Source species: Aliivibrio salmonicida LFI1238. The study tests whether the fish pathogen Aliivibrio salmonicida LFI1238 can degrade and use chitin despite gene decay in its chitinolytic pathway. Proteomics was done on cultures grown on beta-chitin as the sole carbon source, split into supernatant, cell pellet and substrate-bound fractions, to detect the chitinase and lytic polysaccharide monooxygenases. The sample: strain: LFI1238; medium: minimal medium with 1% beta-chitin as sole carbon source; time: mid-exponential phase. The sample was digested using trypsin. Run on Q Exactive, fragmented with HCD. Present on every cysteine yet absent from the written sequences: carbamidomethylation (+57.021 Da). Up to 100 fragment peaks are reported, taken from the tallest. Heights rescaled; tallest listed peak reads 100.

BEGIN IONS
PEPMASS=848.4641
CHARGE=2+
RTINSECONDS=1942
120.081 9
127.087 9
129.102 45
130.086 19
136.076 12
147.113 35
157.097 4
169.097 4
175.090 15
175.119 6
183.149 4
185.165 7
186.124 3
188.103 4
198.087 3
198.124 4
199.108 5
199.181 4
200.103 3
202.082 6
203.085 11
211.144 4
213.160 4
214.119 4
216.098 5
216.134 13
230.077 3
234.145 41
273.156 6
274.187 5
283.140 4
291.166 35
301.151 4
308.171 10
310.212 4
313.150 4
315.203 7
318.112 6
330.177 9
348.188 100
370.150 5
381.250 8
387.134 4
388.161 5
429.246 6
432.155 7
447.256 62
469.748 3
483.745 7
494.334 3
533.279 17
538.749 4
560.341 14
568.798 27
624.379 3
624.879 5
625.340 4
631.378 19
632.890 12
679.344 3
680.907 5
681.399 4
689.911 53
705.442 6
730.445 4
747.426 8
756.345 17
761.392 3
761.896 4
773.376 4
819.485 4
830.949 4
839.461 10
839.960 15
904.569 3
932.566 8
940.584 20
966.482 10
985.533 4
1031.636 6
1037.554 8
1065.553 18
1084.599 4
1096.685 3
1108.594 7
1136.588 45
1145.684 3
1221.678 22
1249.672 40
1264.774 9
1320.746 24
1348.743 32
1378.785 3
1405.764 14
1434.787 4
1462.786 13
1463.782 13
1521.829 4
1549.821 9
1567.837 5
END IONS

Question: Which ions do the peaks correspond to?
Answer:
147.113: y1+
234.145: y2+
291.166: y3+
348.188: y4+
447.256: y5+
560.341: y6+
631.378: y7+
730.445: y8+
940.584: y10+
1096.685: y11+
1264.774: y13+
632.890: y13++
689.911: y14++
747.426: y15++
203.085: b2+
318.112: b3+
432.155: b4+
756.345: b7+
966.482: b9+
483.745: b9++
1065.553: b10+
533.279: b10++
1136.588: b11+
568.798: b11++
1249.672: b12+
625.340: b12++
1348.743: b13+
1405.764: b14+
1462.786: b15+
1549.821: b16+
129.102: y1-H2O+
130.086: y1-NH3+
216.134: y2-H2O+
273.156: y3-H2O+
330.177: y4-H2O+
429.246: y5-H2O+
624.379: y13-NH3++
680.907: y14-H2O++
681.399: y14-NH3++
175.090: a2+
1037.554: a10+
1108.594: a11+
1221.678: a12+
1320.746: a13+
1434.787: a15+
1521.829: a16+
839.461: precursor-H2O++
157.097: int. VG
169.097: int. PA
183.149: int. PL-CO
185.165: int. LV-CO
202.082: int. GGS
211.144: int. PL
213.160: int. LV
214.119: int. VGG
230.077: int. DN
283.140: int. NPA
301.151: int. VGGS
310.212: int. PLV
381.250: int. PLVA
494.334: int. PLVAI
624.879: y13-NH3++ 13C
839.960: precursor-H2O++ 13C
1463.782: b15+ 13C

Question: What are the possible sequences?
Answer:
1. AMDNPARPLVAIVGGSK (prob. 0.99)

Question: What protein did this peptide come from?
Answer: Phosphoglycerate kinase (pgk, B6EMW2), residues 177 to 193.

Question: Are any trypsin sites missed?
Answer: It has none.

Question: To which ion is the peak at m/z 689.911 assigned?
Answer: The signal at m/z 689.911 is annotated y14++: the last 14 residues (NPARPLVAIVGGSK), charge 2+.